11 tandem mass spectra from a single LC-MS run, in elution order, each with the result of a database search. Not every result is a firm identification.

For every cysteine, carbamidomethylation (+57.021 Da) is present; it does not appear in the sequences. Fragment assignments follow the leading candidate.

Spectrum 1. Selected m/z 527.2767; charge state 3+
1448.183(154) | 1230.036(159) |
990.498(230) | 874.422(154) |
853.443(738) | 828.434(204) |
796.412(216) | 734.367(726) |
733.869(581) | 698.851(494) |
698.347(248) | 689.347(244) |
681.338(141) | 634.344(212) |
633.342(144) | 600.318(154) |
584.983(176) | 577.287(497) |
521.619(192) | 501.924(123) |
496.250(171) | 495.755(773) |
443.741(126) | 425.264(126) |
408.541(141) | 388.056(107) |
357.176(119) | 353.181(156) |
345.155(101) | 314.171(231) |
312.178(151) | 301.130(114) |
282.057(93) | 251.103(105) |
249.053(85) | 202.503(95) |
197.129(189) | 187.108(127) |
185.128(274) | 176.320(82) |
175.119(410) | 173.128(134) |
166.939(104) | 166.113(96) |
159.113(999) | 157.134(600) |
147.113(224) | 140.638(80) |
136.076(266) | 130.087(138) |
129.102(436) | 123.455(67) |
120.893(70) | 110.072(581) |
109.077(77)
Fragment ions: {"175.119": "y1+ +R", "312.178": "y2+ +H", "425.264": "y3+ +I", "796.412": "y6+ +YHA", "853.443": "y7+ +G", "990.498": "y8+ +H", "495.755": "y8++", "577.287": "y9++ +Y", "698.347": "y11++ +EL", "733.869": "y12++ +A", "185.128": "b2+ +LA", "314.171": "b3+ +E", "689.347": "y11-H2O++", "157.134": "a2+", "301.130": "int YH", "110.072": "Imm-H", "136.076": "Imm-Y", "734.367": "y12++ iso1"}
Proposed peptide: LAELYHGYHAIHR (secure)
Molecular formula: C73H106N22O18
Monoisotopic mass: 1578.8055 Da
Bond coverage: 10 of 12
Source protein: Intraflagellar transport protein 122 homolog (IFT122, Q9HBG6)
Order taken from the database: Y8-A10

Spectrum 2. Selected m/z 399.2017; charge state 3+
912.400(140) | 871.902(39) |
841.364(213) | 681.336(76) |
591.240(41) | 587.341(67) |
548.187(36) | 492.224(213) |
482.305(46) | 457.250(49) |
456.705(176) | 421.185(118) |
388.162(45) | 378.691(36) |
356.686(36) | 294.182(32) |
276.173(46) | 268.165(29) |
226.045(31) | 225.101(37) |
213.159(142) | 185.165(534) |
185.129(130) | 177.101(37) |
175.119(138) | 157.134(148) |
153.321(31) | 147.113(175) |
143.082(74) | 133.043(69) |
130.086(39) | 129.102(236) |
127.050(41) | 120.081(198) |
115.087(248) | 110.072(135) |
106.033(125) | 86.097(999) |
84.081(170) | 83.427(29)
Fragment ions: {"147.113": "y1+ +K", "294.182": "y2+ +F", "457.250": "y3+ +Y", "681.336": "y5+ +SH", "841.364": "y6+ +C", "421.185": "y6++", "912.400": "y7+ +A", "456.705": "y7++", "492.224": "y8++ +A", "213.159": "b2+ +VL", "129.102": "y1-H2O+", "130.086": "y1-NH3+", "276.173": "y2-H2O+", "185.165": "a2+", "115.087": "int AA-CO", "143.082": "int AA", "157.134": "int LA-CO", "185.129": "int LA", "388.162": "int SHY", "84.081": "Imm-K-NH3", "86.097": "Imm-L/I", "110.072": "Imm-H", "120.081": "Imm-F", "133.043": "Imm-C(cam)"}
Proposed peptide: VLAACSHYFK (secure)
Molecular formula: C55H82N14O14S
Monoisotopic mass: 1194.5856 Da
Bond coverage: 7 of 9
Source protein: Zinc finger and BTB domain-containing protein 7B (ZBTB7B, O15156)
Order taken from the database: V1-L2, S6-H7

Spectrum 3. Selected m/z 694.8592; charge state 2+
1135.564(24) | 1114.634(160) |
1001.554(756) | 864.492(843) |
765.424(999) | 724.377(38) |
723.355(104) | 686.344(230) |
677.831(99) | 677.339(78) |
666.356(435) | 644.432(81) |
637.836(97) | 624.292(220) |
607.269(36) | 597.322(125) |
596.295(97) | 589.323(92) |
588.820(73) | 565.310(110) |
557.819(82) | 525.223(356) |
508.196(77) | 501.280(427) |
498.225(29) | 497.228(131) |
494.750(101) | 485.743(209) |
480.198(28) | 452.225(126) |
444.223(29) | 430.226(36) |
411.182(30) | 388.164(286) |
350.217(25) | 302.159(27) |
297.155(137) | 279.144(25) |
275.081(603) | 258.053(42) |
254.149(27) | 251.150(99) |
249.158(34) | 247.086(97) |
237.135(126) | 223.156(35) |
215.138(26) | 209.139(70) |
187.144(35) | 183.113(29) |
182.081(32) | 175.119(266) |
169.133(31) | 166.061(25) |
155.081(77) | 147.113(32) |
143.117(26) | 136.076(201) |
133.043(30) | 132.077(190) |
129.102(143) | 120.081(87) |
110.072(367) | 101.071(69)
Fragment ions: {"175.119": "y1+ +R", "452.225": "y3+ +YN", "565.310": "y4+ +L", "666.356": "y5+ +T", "765.424": "y6+ +V", "864.492": "y7+ +V", "1001.554": "y8+ +H", "501.280": "y8++", "1114.634": "y9+ +L", "557.819": "y9++", "637.836": "y10++ +C", "275.081": "b2+ +NC", "388.164": "b3+ +L", "525.223": "b4+ +H", "624.292": "b5+ +V", "723.355": "b6+ +V", "258.053": "b2-NH3+", "508.196": "b4-NH3+", "607.269": "b5-NH3+", "247.086": "a2+", "497.228": "a4+", "596.295": "a5+", "686.344": "prec-NH3++", "187.144": "int TL-CO", "209.139": "int HV-CO", "215.138": "int TL", "223.156": "int LH-CO", "237.135": "int HV", "251.150": "int LH", "350.217": "int LHV", "411.182": "int CLH", "110.072": "Imm-H", "133.043": "Imm-C(cam)", "136.076": "Imm-Y"}
Proposed peptide: NCLHVVTLYNR (secure)
Molecular formula: C60H97N19O17S
Monoisotopic mass: 1387.7031 Da
Bond coverage: 9 of 10
Source protein: Glycogen phosphorylase, brain form (PYGB, P11216)
Order taken from the database: Y9-N10

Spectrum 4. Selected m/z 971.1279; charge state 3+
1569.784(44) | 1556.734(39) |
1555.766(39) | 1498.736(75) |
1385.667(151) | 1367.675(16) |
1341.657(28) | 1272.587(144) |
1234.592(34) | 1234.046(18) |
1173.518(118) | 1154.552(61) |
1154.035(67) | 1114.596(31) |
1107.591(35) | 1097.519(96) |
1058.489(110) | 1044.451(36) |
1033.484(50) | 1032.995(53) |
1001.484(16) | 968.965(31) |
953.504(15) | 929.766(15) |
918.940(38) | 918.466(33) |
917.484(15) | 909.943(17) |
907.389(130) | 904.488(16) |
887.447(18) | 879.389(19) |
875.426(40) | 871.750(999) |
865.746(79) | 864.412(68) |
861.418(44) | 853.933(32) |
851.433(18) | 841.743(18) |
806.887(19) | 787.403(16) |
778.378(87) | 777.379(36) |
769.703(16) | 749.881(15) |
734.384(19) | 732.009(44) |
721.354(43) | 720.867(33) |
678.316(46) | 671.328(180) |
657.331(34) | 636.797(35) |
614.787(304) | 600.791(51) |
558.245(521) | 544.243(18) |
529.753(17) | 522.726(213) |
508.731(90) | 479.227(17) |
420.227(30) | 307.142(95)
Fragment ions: {"307.142": "y2+ +CK", "420.227": "y3+ +L", "678.316": "y5+ +EE", "777.379": "y6+ +V", "864.412": "y7+ +S", "1001.484": "y8+ +H", "1058.489": "y9+ +G", "529.753": "y9++", "1173.518": "y10+ +D", "1272.587": "y11+ +V", "636.797": "y11++", "1385.667": "y12+ +I", "1498.736": "y13+ +I", "749.881": "y13++", "1569.784": "y14+ +A", "853.933": "y15++ +H", "871.750": "y22+++", "1367.675": "y12-H2O+", "918.940": "b15-NH3++"}
Proposed peptide: [Acetyl]-QKRCEAFGWHAIIVDGHSVEELCK (probable)
Molecular formula: C127H195N37O38S2
Monoisotopic mass: 2910.3905 Da
Bond coverage: 14 of 23
Source protein: Transketolase (TKT, P29401)
Order taken from the database: Q1-K2, R3-W9, C23-K24

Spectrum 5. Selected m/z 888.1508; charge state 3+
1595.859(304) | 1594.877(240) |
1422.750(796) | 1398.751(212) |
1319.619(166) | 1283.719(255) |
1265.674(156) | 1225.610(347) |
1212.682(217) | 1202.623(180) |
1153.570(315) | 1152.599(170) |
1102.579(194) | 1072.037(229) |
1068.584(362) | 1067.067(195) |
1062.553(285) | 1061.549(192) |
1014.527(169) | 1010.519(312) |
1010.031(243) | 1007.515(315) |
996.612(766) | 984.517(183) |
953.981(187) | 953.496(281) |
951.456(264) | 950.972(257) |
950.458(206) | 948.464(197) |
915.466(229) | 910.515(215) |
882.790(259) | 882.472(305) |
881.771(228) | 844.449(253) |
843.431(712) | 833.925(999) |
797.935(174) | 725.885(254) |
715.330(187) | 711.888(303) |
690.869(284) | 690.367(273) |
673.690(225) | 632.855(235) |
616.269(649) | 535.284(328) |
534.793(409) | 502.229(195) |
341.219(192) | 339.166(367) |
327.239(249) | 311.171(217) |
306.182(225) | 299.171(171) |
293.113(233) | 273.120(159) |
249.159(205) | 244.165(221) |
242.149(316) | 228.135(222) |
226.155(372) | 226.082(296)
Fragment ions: {"996.612": "y10+", "1212.682": "y12+ +TD", "1283.719": "y13+ +A", "1398.751": "y14+ +D", "1594.877": "y16+ +PV", "797.935": "y16++", "910.515": "y18++ +PK", "616.269": "b5+", "715.330": "b6+ +V", "843.431": "b7+ +K", "1068.584": "b9+ +PK", "534.793": "b9++", "632.855": "b11++ +PV", "690.367": "b12++ +D", "725.885": "b13++ +A", "833.925": "b15++ +TD", "953.496": "b18++ +PAA", "1010.031": "b19++ +L", "690.869": "y14-H2O++", "882.472": "prec-NH3+++"}
Proposed peptide: RSEQDVKPKPVDATDPAALIAEALK (probable)
Molecular formula: C116H196N32O39
Monoisotopic mass: 2661.4337 Da
Bond coverage: 10 of 24
Source protein: Mitochondrial fission regulator 1 (MTFR1, Q15390)
Order taken from the database: R1-D5, P8-K9, P10-V11, T14-D15, P16-A18, I20-K25

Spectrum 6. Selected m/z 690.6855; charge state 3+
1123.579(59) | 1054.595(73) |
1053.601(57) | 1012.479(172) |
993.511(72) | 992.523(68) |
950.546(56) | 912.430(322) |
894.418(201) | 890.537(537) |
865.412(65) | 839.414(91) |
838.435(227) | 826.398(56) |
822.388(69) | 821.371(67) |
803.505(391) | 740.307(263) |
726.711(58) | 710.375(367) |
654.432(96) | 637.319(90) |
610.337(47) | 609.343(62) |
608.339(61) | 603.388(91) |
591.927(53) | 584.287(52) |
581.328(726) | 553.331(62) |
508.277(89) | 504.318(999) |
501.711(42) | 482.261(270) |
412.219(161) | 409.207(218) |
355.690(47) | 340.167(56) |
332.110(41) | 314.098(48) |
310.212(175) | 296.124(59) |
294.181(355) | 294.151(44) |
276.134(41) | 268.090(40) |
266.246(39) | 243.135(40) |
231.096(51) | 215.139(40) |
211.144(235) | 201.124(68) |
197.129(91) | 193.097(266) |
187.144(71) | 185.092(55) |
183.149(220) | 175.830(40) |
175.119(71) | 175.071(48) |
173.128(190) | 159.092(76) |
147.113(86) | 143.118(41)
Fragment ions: {"147.113": "y1+ +K", "294.181": "y2+ +F", "504.318": "y4+ +PI", "603.388": "y5+ +V", "803.505": "y7+ +IS", "890.537": "y8+ +S", "1053.601": "y9+ +Y", "310.212": "int VPI"}
Proposed peptide: [Acetyl]-M[Oxidation]VADLVENSYSISVPIFK (probable)
Molecular formula: C94H148N20O30S
Monoisotopic mass: 2069.0391 Da
Bond coverage: 7 of 17
Source protein: Vigilin (HDLBP, Q00341)
Order taken from the database: M1-S9, I12-S13, P15-I16

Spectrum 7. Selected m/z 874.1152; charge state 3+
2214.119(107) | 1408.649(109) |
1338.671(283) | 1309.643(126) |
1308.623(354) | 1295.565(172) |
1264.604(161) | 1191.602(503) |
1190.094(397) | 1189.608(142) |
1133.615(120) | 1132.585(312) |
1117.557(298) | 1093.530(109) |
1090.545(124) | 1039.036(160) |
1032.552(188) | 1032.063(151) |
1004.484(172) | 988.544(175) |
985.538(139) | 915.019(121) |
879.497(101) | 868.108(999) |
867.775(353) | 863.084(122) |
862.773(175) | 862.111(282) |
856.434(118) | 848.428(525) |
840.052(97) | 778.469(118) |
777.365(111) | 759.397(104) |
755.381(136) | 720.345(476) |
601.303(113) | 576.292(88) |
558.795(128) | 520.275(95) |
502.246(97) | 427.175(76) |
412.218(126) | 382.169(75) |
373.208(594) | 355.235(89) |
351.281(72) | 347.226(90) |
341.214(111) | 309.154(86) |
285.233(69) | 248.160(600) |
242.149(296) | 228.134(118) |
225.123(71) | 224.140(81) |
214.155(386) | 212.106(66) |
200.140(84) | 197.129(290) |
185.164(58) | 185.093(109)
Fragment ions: {"248.160": "y2+ +TK", "347.226": "y3+ +V", "720.345": "y6+ +EED", "848.428": "y7+ +K", "1090.545": "y9+ +EL", "1191.602": "y10+ +T", "1338.671": "y11+ +F", "1039.036": "y17++", "1189.608": "y20++ +DSV", "242.149": "b2+ +QI", "224.140": "b2-H2O+", "225.123": "b2-NH3+", "427.175": "b4-NH3+", "777.365": "b7-NH3+", "1004.484": "b9-NH3+", "502.246": "b9-H2O++", "1117.557": "b10-NH3+", "558.795": "b10-H2O++", "214.155": "a2+", "867.775": "prec-H2O+++", "868.108": "prec-NH3+++", "200.140": "int IN-CO", "228.134": "int IN", "341.214": "int INL"}
Proposed peptide: QIDSVNHINLFFTELKEEDVTK as its M+1 isotope (probable)
Molecular formula: C117H183N29O39
Monoisotopic mass: 2618.3228 Da
Bond coverage: 9 of 21
Source protein: Elongator complex protein 1 (ELP1, O95163)
Order taken from the database: Q1-I2, D3-V5, N6-F11, E14-L15, E17-D19, T21-K22

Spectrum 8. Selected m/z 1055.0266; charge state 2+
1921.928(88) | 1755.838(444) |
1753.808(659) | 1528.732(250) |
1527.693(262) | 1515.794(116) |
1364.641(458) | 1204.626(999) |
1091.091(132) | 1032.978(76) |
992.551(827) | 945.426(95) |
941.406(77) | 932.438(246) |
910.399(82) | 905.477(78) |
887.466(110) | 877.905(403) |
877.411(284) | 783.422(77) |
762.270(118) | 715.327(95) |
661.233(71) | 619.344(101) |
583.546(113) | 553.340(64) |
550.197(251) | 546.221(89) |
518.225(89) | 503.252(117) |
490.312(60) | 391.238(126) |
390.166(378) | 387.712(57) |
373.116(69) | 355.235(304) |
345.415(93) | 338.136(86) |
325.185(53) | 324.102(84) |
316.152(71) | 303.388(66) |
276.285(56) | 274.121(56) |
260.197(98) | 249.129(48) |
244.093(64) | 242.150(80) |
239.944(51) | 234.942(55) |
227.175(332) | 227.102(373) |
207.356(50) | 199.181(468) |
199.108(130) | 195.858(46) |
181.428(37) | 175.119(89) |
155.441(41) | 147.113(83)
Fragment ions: {"147.113": "y1+ +K", "260.197": "y2+ +L", "391.238": "y3+ +M", "490.312": "y4+ +V", "619.344": "y5+ +E", "992.551": "y8+ +PLY", "1204.626": "y10+ +PD", "1364.641": "y11+ +C", "1527.693": "y12+ +Y", "1753.808": "y14+ +PE", "877.411": "y14++", "227.175": "b2+ +LL", "355.235": "b3+ +Q", "932.438": "y15-H2O++", "199.181": "a2+", "199.108": "int PE-CO", "227.102": "int PE", "242.150": "int LQ", "324.102": "int YC", "373.116": "int CPD", "390.166": "int PEY", "503.252": "int PLYE", "518.225": "int QPEY", "550.197": "int PEYC", "715.327": "int PDPLYE", "762.270": "int PEYCPD", "877.905": "y14++ iso1"}
Proposed peptide: LLQPEYCPDPLYEVMLK as its M+1 isotope (probable)
Molecular formula: C97H150N20O28S2
Monoisotopic mass: 2107.0370 Da
Bond coverage: 11 of 16
Source protein: Hepatocyte growth factor receptor (MET, P08581)
Order taken from the database: P4-E5, P8-D9, P10-Y12

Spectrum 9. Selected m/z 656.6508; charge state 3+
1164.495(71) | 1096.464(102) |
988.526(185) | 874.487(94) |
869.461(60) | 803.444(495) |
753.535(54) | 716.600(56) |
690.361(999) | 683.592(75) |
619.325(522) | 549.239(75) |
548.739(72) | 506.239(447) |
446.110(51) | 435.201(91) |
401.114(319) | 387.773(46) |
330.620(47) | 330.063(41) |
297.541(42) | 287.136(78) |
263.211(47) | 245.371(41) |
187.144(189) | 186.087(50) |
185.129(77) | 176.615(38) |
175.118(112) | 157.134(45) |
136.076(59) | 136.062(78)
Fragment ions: {"175.118": "y1+ +R", "435.201": "y3+ +ME", "506.239": "y4+ +A", "619.325": "y5+ +L", "690.361": "y6+ +A", "803.444": "y7+ +L", "874.487": "y8+ +A", "988.526": "y9+ +N", "1164.495": "b10+", "287.136": "y2-NH3+", "401.114": "b3-H2O+", "157.134": "int AL-CO", "185.129": "int AL", "186.087": "int AN"}
Proposed peptide: EECLQFTANALALAMER as its M+1 isotope (probable)
Molecular formula: C83H135N23O28S2
Monoisotopic mass: 1965.9288 Da
Bond coverage: 8 of 16
Source protein: Proteasome subunit beta type-6 (PSMB6, P28072)
Order taken from the database: E1-A8, M15-E16

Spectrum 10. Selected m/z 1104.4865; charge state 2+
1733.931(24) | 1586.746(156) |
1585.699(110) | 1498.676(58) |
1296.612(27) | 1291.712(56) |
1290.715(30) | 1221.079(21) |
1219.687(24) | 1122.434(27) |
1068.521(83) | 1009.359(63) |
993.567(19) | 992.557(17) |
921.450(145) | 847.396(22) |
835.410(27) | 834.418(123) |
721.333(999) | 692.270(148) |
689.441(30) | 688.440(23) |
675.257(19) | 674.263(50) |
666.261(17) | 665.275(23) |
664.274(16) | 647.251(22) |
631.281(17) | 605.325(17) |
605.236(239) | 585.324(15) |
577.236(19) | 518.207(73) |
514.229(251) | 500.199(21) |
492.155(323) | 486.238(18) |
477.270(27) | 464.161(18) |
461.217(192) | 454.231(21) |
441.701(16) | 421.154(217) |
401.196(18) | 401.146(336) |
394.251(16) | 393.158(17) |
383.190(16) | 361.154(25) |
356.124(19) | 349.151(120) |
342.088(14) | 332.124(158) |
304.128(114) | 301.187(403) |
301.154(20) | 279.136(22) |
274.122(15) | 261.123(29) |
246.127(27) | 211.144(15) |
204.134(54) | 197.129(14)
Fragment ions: {"204.134": "y2+ +GK", "301.187": "y3+ +P", "461.217": "y4+ +C", "721.333": "y6+ +PY", "834.418": "y7+ +L", "921.450": "y8+ +S", "1068.521": "y9+ +F", "1498.676": "y13+", "692.270": "b5-H2O+", "1009.359": "b8-H2O+", "1122.434": "b9-H2O+", "211.144": "int LP", "246.127": "int CI-CO", "261.123": "int PY", "274.122": "int CI", "421.154": "int PYC", "518.207": "int PYCP"}
Proposed peptide: [Carbamyl]-EYCITSDDLFSLPYCPGK (secure)
Molecular formula: C97H142N22O33S2
Monoisotopic mass: 2206.9551 Da
Bond coverage: 8 of 17
Source protein: Thioredoxin reductase 3 (TXNRD3, Q86VQ6)
Order taken from the database: E1-T5, S6-L9, P13-Y14, G17-K18

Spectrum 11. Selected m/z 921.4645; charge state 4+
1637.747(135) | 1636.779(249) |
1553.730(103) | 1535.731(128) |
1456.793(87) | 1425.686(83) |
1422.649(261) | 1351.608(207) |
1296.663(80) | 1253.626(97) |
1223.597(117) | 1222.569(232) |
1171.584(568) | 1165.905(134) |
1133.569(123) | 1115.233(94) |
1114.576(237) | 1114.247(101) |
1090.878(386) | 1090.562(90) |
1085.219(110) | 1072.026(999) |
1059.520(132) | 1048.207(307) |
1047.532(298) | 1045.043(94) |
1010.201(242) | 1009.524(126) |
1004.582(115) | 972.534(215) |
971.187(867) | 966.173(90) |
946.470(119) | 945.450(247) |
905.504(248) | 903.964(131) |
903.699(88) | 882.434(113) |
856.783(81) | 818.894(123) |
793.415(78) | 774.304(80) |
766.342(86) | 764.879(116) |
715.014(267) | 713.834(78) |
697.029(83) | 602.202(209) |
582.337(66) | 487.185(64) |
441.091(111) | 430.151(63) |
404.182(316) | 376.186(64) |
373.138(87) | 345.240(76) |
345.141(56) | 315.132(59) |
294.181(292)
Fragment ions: {"294.181": "y2+ +FK", "793.415": "y6+", "1059.520": "y8+ +HE", "1222.569": "y9+ +Y", "1351.608": "y10+ +E", "1422.649": "y11+ +A", "1535.731": "y12+ +L", "1636.779": "y13+ +T", "818.894": "y13++", "856.783": "y21+++", "971.187": "y24+++ +PFV", "1009.524": "y25+++ +D", "1047.532": "y26+++ +N", "1090.562": "y27+++ +E", "1114.247": "y28+++ +A", "1171.584": "y30+++ +N[Deamidated]G", "903.699": "y31++++ +V", "315.132": "int AEN", "373.138": "int N[Deamidated]GAE", "1114.576": "y28+++ iso1"}
Proposed peptide: AVN[Deamidated]GAENDPFVRPNLPQLLTLAEYHEQEEIFK (uncertain); AVNGAENDPFVRPNLPQ[Deamidated]LLTLAEYHEQEEIFK (outside chance); AVNGAEN[Deamidated]DPFVRPNLPQLLTLAEYHEQEEIFK (outside chance); AVNGAENDPFVRPN[Deamidated]LPQLLTLAEYHEQEEIFK (outside chance)
Positional isomers that this scan does not fully resolve.
Source protein: Serine/threonine-protein kinase tousled-like 1 (TLK1, Q9UKI8)

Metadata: The biological source of the sample is Homo sapiens. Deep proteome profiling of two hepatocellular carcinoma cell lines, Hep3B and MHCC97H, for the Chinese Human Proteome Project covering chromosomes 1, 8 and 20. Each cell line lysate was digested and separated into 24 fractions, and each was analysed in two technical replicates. Fragmentation was done with HCD.